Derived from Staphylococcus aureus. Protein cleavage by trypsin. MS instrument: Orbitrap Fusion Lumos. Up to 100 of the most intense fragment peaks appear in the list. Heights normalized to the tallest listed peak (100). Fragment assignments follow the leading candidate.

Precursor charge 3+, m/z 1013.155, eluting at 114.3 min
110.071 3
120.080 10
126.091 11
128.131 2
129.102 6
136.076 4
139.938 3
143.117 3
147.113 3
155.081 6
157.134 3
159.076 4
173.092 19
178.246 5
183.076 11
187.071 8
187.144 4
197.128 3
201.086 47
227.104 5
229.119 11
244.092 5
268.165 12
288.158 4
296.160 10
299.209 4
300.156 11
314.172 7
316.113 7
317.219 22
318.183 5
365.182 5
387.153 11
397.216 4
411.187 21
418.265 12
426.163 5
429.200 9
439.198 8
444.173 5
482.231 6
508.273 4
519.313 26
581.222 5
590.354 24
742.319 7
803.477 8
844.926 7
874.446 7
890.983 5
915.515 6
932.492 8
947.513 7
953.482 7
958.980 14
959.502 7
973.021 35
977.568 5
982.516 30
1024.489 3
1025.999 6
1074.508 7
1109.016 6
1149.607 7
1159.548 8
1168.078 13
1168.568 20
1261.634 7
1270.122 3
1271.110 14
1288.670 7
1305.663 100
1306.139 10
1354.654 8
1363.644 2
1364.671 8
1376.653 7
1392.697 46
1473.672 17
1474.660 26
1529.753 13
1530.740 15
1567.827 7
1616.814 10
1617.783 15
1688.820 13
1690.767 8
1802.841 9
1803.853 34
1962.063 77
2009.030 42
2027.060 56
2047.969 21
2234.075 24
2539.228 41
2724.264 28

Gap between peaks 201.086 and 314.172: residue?
The match is leucine or isoleucine (L/I): gap 113.086, residue mass 113.084.

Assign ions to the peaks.
147.113 y1; 317.219 y2; 418.265 y3; 519.313 y4; 590.354 y5; 803.477 y7; 932.492 y8; 1305.663 y11; 1392.697 y12; 1529.753 y13; 1616.814 y14; 1802.841 y16; 2724.264 y25; 201.086 b2; 314.172 b3; 429.200 b4; 129.102 y1-H2O; 299.209 y2-H2O; 183.076 b2-H2O; 296.160 b3-H2O; 411.187 b4-H2O; 482.231 b5-H2O; 1109.016 b21-H2O^2; 173.092 a2; 244.092 internal-DAG; 300.156 internal-AID; 110.071 H immonium; 120.080 F immonium; 126.091 K(ac)-NH3 immonium; 143.117 K(ac) immonium

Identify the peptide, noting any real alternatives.
EAIDAGFTSVMIDASHSPFEENVATTK[Acetyl]K
Reliability: probable, 90%